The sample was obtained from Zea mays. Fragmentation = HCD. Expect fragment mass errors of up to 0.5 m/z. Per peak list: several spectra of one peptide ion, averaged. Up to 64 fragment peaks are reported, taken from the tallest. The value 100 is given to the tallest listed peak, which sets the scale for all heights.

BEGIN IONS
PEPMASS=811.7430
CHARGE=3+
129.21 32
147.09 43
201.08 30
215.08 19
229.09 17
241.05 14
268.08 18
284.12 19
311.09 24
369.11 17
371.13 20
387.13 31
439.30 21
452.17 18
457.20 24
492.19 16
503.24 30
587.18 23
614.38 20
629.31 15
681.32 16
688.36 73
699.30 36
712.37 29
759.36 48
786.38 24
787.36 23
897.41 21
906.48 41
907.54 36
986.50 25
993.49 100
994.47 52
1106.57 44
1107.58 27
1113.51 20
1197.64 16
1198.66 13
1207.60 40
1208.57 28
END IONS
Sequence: AQQEEIGDGANLTISFAGELLEK
ID confidence: 0.90
Mods: none
Theoretical neutral mass: 2432.2071 Da
Bonds covered: 10 of 22
Residues the ladder does not order: A1-E4, E5-I6, G7-N11, G18-E22
Peak assignments:
- y_1, 147.09
- b_4++, 229.09
- b_3-NH3, 311.09
- b_4, 457.20
- b_6-H2O, 681.32
- y_6, 688.36
- b_6, 699.30
- y_7, 759.36
- y_8, 906.48
- y_9, 993.49
- y_9 isotope, 994.47
- y_10, 1106.57
- y_10 isotope, 1107.58
- b_11, 1113.51
- y_11, 1207.60